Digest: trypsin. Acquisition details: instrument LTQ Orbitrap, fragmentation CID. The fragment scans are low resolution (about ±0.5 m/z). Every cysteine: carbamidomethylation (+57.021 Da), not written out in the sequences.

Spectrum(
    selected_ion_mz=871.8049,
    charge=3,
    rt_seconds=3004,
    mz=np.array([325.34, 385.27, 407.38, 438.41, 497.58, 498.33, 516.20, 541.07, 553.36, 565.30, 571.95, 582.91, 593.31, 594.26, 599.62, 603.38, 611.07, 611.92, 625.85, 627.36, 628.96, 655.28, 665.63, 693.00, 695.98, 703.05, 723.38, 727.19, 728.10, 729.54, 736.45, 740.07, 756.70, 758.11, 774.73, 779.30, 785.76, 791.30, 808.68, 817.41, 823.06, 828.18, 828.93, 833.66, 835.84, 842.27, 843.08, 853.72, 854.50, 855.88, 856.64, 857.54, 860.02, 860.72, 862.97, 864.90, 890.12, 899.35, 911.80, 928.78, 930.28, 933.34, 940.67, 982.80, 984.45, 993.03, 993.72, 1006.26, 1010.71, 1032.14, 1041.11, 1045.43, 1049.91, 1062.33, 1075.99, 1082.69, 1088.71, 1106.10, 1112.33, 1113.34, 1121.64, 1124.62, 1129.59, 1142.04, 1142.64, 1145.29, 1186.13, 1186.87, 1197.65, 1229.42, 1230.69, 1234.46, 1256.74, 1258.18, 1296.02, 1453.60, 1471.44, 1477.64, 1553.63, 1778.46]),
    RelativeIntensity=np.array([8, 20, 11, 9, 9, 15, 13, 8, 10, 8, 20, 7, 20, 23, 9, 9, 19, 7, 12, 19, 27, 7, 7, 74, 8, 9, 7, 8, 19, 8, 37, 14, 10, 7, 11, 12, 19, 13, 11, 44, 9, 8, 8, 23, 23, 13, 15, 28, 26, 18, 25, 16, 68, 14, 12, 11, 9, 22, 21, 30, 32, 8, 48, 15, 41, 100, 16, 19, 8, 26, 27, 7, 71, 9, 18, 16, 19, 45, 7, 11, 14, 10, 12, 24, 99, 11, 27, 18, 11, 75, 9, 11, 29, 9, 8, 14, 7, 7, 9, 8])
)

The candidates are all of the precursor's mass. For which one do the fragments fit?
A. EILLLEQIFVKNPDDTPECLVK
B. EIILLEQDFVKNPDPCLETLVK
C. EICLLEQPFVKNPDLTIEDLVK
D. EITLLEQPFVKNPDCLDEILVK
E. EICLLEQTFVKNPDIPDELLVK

Answer: C
Matched fragment ions of the b and y series: 5 for A, 6 for B, 24 for C, 2 for D and 13 for E.

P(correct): 99%
Peak identities:
* 603.38 = y5+
* 817.41 = y7+
* 930.28 = y8+
* 1045.43 = y9+
* 1142.64 = y10+
* 571.95 = y10++
* 1256.74 = y11+
* 628.96 = y11++
* 693.00 = y12++
* 864.90 = y15++
* 928.78 = y16++
* 993.03 = y17++
* 1049.91 = y18++
* 1106.10 = y19++
* 1186.13 = y20++
* 791.30 = y20+++
* 828.93 = y21+++
* 516.20 = b4+
* 758.11 = b6+
* 1229.42 = b10+
* 1471.44 = b12+
* 736.45 = b12++
* 842.27 = b14++
* 899.35 = b15++
* 1006.26 = b17++
* 1112.33 = b9-H2O+
* 1113.34 = b9-NH3+
* 1453.60 = b12-H2O+